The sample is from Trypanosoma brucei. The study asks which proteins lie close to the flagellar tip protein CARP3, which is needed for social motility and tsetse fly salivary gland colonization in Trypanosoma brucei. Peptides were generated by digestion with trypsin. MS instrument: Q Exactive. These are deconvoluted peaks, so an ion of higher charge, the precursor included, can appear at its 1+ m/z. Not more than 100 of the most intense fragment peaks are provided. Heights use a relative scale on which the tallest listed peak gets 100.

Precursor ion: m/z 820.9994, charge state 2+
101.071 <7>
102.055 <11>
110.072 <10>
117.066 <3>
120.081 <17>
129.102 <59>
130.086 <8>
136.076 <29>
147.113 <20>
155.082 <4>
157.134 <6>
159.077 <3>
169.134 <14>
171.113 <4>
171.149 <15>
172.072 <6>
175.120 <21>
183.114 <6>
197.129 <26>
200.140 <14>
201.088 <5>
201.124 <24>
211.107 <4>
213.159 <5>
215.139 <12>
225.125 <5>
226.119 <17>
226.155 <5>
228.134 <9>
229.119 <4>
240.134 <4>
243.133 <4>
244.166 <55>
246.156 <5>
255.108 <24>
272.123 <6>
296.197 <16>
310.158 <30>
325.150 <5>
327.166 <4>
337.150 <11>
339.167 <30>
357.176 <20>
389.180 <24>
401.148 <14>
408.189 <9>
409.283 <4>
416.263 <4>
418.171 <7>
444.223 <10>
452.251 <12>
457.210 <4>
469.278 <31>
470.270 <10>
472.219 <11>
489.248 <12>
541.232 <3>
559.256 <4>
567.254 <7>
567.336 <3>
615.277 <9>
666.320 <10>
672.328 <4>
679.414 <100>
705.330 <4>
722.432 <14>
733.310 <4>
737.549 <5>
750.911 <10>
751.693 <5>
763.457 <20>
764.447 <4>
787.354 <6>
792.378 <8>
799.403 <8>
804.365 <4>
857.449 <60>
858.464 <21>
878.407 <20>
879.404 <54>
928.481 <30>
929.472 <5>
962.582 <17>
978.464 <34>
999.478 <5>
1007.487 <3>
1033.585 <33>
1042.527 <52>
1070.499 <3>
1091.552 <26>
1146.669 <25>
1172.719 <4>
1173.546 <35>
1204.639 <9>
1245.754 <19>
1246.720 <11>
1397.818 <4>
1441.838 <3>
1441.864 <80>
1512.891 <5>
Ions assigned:
ion	m/z
immonium Q	101.07
y1-18	129.10
y1-17	130.09
y1	147.11
b2-17	183.11
b2	200.14
y2-18	226.16
y2	244.17
b6-17(2+)	296.20
internal PVVL	409.28
y4-17	452.25
y4	469.28
internal VLK(+226.08)	567.34
y6	679.41
internal PVVLK(+226.08)	763.46
b7	962.58
y7	1033.59
y8	1146.67
b9	1172.72
y9	1245.75
b11	1397.82
y11	1441.86
y12	1512.89
Peptide matches:
- KAPVVLK(+226.08)PLPQPK (confidence 90%)
Monoisotopic mass: 1639.9848 Da | Matched intensity: 36% | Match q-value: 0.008 | Source protein: Uncharacterized protein (Tb03.48K5.60, Q582S6) | Neutral mass: 1639.984 Da